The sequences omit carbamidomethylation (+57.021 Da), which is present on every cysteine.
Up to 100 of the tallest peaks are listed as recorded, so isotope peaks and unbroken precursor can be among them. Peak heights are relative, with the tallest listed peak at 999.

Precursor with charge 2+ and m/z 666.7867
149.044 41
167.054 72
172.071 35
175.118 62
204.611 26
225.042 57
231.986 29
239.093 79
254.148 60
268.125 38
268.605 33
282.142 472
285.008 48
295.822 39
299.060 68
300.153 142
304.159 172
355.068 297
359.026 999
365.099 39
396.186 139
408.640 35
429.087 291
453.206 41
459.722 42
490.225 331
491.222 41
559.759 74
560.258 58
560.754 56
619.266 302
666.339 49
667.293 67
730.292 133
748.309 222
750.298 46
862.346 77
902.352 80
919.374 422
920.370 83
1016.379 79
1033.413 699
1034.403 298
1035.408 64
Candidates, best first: {"[Acetyl]-EKNGNEEGEER": 0.99}
Modifications: acetylation on the N-terminus | Monoisotopic mass: 1331.5590 Da | Matched intensity: 53% | Measured neutral mass: 1331.559 Da | Residues whose order the peaks leave open: E1-K2, G8-E9
Peaks accounted for: NG internal = 172.071; y1 = 175.118; b2-H2O = 282.142; b2 = 300.153; y2 = 304.159; b3-H2O = 396.186; b4-H2O = 453.206; y4 = 490.225; y5 = 619.266; y6-H2O = 730.292; y6 = 748.309; y7 = 862.346; y8-NH3 = 902.352; y8 = 919.374; y8 isotope = 920.370; y9-NH3 = 1016.379; y9 = 1033.413

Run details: Material from Homo sapiens was analysed. The sample: run type: fraction series; strain: Jurkat; material: cell lysate; extract: ubiquitinated peptides (COFRADIC enrichment); method: Q Exactive. Digestion enzyme: trypsin. The technique used to fragment the peptides was HCD.